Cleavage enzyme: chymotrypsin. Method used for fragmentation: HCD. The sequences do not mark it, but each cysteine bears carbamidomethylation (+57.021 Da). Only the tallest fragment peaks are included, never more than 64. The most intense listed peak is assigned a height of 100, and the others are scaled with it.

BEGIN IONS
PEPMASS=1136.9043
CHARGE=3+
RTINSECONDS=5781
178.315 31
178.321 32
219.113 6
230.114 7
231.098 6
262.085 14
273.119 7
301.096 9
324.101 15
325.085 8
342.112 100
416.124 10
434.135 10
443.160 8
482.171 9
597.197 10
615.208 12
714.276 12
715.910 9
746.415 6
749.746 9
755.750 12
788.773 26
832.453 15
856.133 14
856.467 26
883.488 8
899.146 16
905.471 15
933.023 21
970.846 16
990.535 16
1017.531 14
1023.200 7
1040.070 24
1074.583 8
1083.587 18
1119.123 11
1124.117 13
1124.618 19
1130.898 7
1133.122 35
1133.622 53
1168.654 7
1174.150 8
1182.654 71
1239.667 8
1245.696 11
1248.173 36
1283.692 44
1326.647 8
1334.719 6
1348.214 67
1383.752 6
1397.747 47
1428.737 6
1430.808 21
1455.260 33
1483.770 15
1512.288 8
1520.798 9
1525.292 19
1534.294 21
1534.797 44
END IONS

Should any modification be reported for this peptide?
Yes. To be listed: deamidation on N18.

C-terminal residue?
Residue: tyrosine (Y).

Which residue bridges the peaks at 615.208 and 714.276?
The gap comes to 99.068. The residue that fits is valine (V), residue mass 99.068.

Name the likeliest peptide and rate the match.
  AFTQKTIDRLAGKPTHVN[+0.9840]VSVVMAEVDGTCY [99%]

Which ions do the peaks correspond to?
219.113 (b2); 230.114 (internal-TQ); 262.085 (internal-TC); 324.101 (y2-H2O); 342.112 (y2); 434.135 (internal-DGTC); 443.160 (y3); 482.171 (y4-H2O); 597.197 (y5-H2O); 615.208 (y5); 714.276 (y6); 715.910 (b13++); 883.488 (b16++); 905.471 (b8); 933.023 (b17++); 990.535 (b18++); 1040.070 (b19++); 1074.583 (b20-H2O++); 1083.587 (b20++); 1124.117 (b21-H2O++); 1124.618 (b21-H2O++ isotope); 1130.898 (precursor-H2O+++); 1133.122 (b21++); 1133.622 (b21++ isotope); 1174.150 (b22-NH3++); 1182.654 (b22++); 1239.667 (b23-NH3++); 1245.696 (b11); 1248.173 (b23++); 1283.692 (b24++); 1348.214 (b25++); 1397.747 (b26++); 1430.808 (b13); 1455.260 (b27++); 1483.770 (b28++); 1525.292 (b29-H2O++); 1534.294 (b29++); 1534.797 (b29++ isotope)

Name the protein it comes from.
Isoform 1 of Immunoglobulin heavy constant alpha 1 (IGHA1, P01876-1), residues 323 to 353.

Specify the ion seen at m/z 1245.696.
The ion b11 accounts for m/z 1245.696: the first 11 residues (AFTQKTIDRLA), charge 1+.

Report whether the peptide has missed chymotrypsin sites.
The number of missed sites is 2: after F2 and L10.

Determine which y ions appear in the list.
y2, y3, y5 and y6.